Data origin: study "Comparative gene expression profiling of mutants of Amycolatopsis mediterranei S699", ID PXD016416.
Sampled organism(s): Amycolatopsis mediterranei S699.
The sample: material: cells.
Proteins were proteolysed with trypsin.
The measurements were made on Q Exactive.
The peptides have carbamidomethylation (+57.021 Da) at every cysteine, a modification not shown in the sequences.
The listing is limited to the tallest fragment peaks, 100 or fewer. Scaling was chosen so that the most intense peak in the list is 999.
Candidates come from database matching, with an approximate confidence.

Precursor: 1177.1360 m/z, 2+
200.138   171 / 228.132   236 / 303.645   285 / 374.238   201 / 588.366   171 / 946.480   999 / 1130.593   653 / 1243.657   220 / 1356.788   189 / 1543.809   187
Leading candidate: QVLADQGVDALIAIGGEDTLGVAK
How sure: 90%
Formula: C102H173N27O36
Theoretical neutral mass: 2352.2537 Da
Intensity explained: 79%
Backbone bonds with an ion: 6 of 23
Species: Amycolatopsis mediterranei
Measured neutral mass: 2352.257 Da
Residues whose order the peaks leave open: Q1-V2, L3-A10, A13-I14, G15-D18, T19-L20, G21-K24
Peak annotations: 200.138 -> a2, 228.132 -> b2, 374.238 -> y4, 588.366 -> y6, 946.480 -> y10, 1130.593 -> y12, 1356.788 -> y14